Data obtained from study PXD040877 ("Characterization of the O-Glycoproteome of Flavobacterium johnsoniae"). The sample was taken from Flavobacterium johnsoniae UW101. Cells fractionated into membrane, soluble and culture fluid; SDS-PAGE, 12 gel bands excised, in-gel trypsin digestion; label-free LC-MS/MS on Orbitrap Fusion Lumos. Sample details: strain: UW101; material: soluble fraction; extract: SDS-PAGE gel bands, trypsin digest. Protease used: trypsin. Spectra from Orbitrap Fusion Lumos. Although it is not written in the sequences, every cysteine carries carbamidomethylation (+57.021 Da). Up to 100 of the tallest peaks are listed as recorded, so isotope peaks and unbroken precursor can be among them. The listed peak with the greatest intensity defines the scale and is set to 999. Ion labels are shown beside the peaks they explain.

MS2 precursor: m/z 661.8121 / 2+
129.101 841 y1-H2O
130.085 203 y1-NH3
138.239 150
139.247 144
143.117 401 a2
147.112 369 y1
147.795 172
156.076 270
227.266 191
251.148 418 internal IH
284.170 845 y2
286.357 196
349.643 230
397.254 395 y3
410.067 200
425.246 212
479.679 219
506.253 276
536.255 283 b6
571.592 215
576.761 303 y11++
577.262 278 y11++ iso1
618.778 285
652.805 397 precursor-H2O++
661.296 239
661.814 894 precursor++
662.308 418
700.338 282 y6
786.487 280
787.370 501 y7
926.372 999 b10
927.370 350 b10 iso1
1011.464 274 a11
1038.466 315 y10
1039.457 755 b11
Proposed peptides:
#1 GLNGGHSGMDIHK (0.99)
Modifications: none
Elemental formula: C54H87N19O18S
Precursor mass error: -7.6 ppm
Explained intensity: 71%
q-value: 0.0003
From protein: Cytosol non-specific dipeptidase (Fjoh_2400, A5FH86)
Protein positions: 211-223
Taxon: Flavobacterium johnsoniae
Neutral mass: 1321.610 Da
Residues whose order the peaks leave open: G1-L2, G4-H6, G8-D10